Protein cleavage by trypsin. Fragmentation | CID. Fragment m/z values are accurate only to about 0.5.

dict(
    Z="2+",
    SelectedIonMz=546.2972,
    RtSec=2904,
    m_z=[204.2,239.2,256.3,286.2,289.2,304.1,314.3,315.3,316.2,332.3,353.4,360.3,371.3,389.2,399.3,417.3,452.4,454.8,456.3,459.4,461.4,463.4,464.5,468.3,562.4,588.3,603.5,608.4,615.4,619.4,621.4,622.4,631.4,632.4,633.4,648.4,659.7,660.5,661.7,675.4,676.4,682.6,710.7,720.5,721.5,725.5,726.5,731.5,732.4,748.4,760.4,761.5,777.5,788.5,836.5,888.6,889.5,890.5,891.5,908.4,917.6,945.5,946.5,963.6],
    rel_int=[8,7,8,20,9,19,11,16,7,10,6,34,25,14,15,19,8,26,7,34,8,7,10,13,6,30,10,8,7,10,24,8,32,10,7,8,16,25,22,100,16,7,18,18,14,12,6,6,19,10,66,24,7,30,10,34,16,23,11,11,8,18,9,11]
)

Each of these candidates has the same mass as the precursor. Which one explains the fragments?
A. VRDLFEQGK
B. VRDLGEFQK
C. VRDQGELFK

Option A.

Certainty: 0.99
Ion assignments:
ion	m/z
y2	204.2
y3	332.3
y4	461.4
y5	608.4
y6	721.5
y7	836.5
b2	256.3
b3	371.3
b5	631.4
b6	760.4
b7	888.6
b8	945.5
y3-H2O	314.3
y3-NH3	315.3
b2-NH3	239.2
b3-H2O	353.4
a5	603.5
a6	732.4
a8	917.6
b5 isotope	632.4
b6 isotope	761.5
b7 isotope	889.5
b8 isotope	946.5